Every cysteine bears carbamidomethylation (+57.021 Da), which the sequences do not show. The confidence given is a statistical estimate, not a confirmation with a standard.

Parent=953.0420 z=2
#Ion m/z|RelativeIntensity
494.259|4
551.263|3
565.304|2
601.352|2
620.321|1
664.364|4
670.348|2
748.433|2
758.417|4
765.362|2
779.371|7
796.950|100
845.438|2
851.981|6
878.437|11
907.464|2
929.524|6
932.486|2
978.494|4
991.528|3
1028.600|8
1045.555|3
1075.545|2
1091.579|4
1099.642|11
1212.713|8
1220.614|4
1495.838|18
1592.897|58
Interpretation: ALQPPDALAVENAIELLK, very likely, 90%
Modified residues: none
Calculated mass: 1904.0619 Da
Matched intensity: 77%
Cleavages seen: 6 of 17
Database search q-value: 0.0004
Neutral mass: 1904.069 Da
Residues whose order the peaks leave open: A1-Q3, P5-A7, E11-K18
Ion assignments: 494.259: internal PPDAL, 748.433: y14++, 796.950: y15++, 851.981: y16-H2O++, 929.524: y8, 1028.600: y9, 1099.642: y10, 1212.713: y11, 1495.838: y14, 1592.897: y15

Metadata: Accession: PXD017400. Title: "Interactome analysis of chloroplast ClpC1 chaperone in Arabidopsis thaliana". The sample was obtained from Arabidopsis thaliana. Sample conditions: material: rosette leaf, StrepTactin affinity eluate. The proteins had been digested by trypsin. Data acquired on Q Exactive.